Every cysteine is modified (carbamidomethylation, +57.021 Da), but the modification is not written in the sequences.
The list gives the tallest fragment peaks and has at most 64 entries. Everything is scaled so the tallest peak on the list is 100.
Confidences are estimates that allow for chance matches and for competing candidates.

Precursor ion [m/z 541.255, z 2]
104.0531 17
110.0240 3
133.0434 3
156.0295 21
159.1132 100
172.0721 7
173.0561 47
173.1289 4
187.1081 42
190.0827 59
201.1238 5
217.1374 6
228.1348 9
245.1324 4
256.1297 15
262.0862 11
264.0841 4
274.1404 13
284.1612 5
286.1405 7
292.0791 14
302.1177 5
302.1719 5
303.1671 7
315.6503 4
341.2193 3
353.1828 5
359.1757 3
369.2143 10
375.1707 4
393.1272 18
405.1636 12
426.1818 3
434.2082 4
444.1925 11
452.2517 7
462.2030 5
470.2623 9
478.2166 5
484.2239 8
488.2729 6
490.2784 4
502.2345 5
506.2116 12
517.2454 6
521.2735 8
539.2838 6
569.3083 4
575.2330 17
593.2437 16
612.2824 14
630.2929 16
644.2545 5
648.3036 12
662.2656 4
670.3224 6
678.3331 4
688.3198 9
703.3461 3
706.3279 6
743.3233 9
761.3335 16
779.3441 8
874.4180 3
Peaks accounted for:
mz,ion
104.0531,M immonium
133.0434,C(cam) immonium
159.1132,a2
172.0721,y2-H2O
173.0561,y2-NH3
173.1289,int(SL-CO)
187.1081,b2
190.0827,y2
201.1238,int(SL)
217.1374,int(MI-CO)
228.1348,int(IN)
245.1324,int(MI)
256.1297,b3-H2O
262.0862,int(TC)
264.0841,int(CM-CO)
274.1404,b3
284.1612,int(SLT-H2O)
286.1405,y3-NH3
292.0791,int(CM)
302.1719,int(SLT)
303.1671,y3
359.1757,int(MIN)
369.2143,b4-H2O
375.1707,int(LTC)
393.1272,int(TCM)
405.1636,int(CMI)
434.2082,y4
462.2030,int(SLTC)
470.2623,b5-H2O
488.2729,b5
506.2116,int(LTCM)
630.2929,b6-H2O
648.3036,b6
761.3335,b7-H2O
779.3441,b7
874.4180,b8-H2O
Best candidate: SVSLTCMING
Reliability: very high
Close rivals: none found
Chemical formula: C43H76N12O16S2
Monoisotopic mass: 1080.4944 Da
Explained intensity: 72%
Observed mass: 1080.495 Da
Termini: one end was not made by the enzyme
Residues whose order the peaks leave open: S1-V2, L4-T5, N9-G10

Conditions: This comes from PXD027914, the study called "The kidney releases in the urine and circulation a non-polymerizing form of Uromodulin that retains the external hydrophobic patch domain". The sample is from Homo sapiens. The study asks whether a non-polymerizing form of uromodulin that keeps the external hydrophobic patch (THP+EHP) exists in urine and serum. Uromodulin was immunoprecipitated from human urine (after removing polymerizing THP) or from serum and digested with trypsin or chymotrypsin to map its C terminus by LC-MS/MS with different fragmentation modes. Conditions of this sample: method: Orbitrap Fusion Lumos, trypsin digest, EThcD. Enzyme used for proteolysis: trypsin. Ions fragmented via HCD.